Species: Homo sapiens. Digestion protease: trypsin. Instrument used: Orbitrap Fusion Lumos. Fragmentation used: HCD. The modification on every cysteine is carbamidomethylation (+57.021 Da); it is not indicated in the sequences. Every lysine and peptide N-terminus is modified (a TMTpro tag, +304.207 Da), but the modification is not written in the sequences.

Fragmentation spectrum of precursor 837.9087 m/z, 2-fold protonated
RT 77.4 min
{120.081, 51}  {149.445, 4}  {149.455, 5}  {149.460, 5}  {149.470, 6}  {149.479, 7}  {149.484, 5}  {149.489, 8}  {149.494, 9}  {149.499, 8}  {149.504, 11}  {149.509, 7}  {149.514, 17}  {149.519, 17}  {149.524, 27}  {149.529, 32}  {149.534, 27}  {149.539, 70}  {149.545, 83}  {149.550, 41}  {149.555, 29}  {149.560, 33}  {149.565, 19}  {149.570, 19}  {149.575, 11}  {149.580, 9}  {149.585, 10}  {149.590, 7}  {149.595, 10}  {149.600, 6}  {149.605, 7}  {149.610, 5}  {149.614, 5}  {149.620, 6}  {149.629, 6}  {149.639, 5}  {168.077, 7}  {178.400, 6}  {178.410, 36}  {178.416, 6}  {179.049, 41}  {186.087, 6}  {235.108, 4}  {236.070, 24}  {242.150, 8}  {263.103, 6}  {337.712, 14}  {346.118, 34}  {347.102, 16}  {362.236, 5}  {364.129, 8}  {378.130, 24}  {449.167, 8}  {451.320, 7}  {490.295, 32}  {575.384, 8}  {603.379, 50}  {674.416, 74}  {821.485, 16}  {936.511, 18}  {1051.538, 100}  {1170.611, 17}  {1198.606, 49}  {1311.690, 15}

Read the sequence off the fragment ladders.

Neutral precursor mass: 1673.803 Da, from m/z 837.9087 at charge 2+.

y series (read from the C-terminus; start 19.018, water plus a proton):
y1 179.049: +160.031 = C(+57.02)
y2 236.070: +57.021 = G
y3 364.129: +128.059 = Q
Intact peptide (MH+) less the final y ion: 1310.68 = an unassigned stretch

b ions: N-terminus first, starting mass one proton (1.007):
b1 362.236: +361.229 = G with the terminal +304.21
b2 490.295: +128.059 = Q
b3 603.379: +113.084 = L/I
b4 674.416: +71.037 = A
b5 821.485: +147.069 = F
b6 936.511: +115.026 = D
b7 1051.538: +115.027 = D
b8 1198.606: +147.068 = F
b9 1311.690: +113.084 = L/I
Delta (MH+ - H2O - last b): 345.11 = an unassigned stretch

The match is the peptide GQIAFDDFIQGC. Its calculated mass is 1673.804 Da. The mass differences alone cannot distinguish L from I.

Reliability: 99%
Peak labels: 1051.538 b7; 674.416 b4; 120.081 immonium F; 603.379 b3; 1198.606 b8; 179.049 y1; 346.118 y3-H2O; 490.295 b2; 236.070 y2; 378.130 int FDD; 936.511 b6; 1170.611 a8; 347.102 y3-NH3; 821.485 b5; 1311.690 b9; 575.384 a3; 242.150 int QI; 364.129 y3; 449.167 int AFDD; 263.103 int FD; 186.087 int QG; 362.236 b1; 235.108 int FD-CO